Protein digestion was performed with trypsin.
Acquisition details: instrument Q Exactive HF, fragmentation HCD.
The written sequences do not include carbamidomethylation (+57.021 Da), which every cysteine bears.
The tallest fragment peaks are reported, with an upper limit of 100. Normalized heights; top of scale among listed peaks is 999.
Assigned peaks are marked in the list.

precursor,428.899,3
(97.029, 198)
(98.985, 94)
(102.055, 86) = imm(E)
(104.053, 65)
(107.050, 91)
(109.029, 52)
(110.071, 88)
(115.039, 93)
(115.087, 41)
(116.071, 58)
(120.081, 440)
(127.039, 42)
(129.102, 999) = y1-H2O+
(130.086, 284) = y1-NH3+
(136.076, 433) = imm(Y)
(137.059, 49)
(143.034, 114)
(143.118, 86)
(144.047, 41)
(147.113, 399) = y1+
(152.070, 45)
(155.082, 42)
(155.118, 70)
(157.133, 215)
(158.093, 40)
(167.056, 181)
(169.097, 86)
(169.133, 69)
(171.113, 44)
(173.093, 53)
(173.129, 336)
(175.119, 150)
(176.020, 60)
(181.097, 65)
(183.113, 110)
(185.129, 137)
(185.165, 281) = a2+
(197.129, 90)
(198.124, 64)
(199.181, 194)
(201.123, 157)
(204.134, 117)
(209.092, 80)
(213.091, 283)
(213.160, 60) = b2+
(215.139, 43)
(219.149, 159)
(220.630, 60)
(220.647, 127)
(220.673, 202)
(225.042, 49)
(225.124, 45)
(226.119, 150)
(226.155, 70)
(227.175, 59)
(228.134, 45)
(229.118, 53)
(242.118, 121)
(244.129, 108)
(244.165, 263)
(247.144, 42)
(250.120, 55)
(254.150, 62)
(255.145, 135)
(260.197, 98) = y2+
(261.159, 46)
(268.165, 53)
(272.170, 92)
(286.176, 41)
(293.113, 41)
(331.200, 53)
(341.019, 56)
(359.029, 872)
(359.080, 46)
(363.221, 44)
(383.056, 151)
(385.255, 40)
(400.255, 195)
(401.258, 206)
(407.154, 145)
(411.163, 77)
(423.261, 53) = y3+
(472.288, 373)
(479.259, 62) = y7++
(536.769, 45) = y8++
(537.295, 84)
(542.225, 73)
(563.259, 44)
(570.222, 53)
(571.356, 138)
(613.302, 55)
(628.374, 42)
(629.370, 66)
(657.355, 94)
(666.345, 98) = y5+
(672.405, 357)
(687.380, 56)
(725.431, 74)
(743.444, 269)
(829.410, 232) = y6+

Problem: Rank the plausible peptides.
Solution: VLDKYENYIK (very strong, 99%)

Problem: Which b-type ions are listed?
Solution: b2.

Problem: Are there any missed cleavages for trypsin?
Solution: Yes, 1: after K4.